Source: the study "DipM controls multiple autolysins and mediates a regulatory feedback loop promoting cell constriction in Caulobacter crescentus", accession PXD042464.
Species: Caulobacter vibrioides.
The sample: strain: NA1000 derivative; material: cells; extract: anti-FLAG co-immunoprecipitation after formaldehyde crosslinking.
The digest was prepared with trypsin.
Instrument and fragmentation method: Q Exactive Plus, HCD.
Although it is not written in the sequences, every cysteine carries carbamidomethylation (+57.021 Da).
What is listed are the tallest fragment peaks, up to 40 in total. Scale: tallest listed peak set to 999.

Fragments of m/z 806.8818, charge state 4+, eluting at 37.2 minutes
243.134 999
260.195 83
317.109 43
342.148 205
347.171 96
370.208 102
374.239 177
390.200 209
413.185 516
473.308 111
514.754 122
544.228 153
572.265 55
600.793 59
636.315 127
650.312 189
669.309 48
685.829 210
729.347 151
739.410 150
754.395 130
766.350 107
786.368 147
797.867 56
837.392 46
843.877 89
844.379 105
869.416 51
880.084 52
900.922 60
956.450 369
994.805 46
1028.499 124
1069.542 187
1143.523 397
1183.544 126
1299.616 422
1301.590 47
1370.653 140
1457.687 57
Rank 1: IEFAQAGGHINTDAIDNSAGVDSSDHEVNIK (confidence 90%)
Formula: C135H210N40O52 | Calculated mass: 3223.5018 Da | Cleavages seen: 13 of 30 | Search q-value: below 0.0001 | Species: Caulobacter vibrioides | Neutral mass: 3223.498 Da
Annotated peaks: {"b2": 243.134, "y12": 1299.616, "y10": 1143.523, "y13^2": 685.829, "b3": 390.200, "y12^2": 650.312, "y3": 374.239, "y14^2": 729.347, "y6": 739.410, "y15^2": 786.368, "y13": 1370.653, "y9": 1028.499, "y9^2": 514.754, "y4": 473.308, "y16^2 isotope": 844.379, "y6^2": 370.208, "internal-FAQ": 347.171, "y16^2": 843.877, "y2": 260.195, "y14": 1457.687, "y10^2": 572.265, "b13-NH3^2": 669.309, "y29^3": 994.805, "internal-DNS": 317.109}